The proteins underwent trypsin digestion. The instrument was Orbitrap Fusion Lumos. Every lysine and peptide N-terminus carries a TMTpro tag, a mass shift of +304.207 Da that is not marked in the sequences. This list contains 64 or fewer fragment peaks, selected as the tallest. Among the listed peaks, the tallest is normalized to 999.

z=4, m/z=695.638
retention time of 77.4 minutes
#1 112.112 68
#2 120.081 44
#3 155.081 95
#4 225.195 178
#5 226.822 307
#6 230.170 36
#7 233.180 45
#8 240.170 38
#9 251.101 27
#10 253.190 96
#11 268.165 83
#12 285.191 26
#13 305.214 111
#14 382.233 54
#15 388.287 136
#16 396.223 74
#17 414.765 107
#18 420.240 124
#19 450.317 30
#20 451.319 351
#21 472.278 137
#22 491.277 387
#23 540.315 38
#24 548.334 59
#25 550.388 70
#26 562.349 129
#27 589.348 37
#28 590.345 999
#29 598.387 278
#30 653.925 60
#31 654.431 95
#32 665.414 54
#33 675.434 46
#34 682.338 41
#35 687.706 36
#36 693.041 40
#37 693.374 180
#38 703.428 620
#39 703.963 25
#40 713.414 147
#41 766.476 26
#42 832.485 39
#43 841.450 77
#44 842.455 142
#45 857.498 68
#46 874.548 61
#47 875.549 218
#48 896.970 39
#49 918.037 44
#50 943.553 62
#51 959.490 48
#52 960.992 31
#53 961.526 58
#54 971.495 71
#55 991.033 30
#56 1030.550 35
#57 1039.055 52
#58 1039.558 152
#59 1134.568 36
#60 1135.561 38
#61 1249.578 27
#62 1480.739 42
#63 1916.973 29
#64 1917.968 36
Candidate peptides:
1. DAVIPGLQKDYEEDFK (0.50)
2. DAVIPGIQKDYEEDFK (0.50)
Leucine and isoleucine cannot be told apart here.
Observed mass: 2778.523 Da
Interpreted peaks for the leading candidate: immonium F 120.081 | internal PG 155.081 | internal IPG 268.165 | whole tag 305.214 | internal PGLQ 396.223 | b1+ 420.240 | y1+ 451.319 | b2+ 491.277 | internal KD 548.334 | a3+ 562.349 | b3+ 590.345 | y2+ 598.387 | a4+ 675.434 | y12+++ 693.041 | b4+ 703.428 | y3+ 713.414 | y8++ 841.450 | y4+ 842.455 | b6+ 857.498 | y9-NH3++ 896.970 | internal PGLQKD 943.553 | y5+ 971.495 | y12-NH3++ 1030.550 | y12++ 1039.055 | y6+ 1134.568 | y7+ 1249.578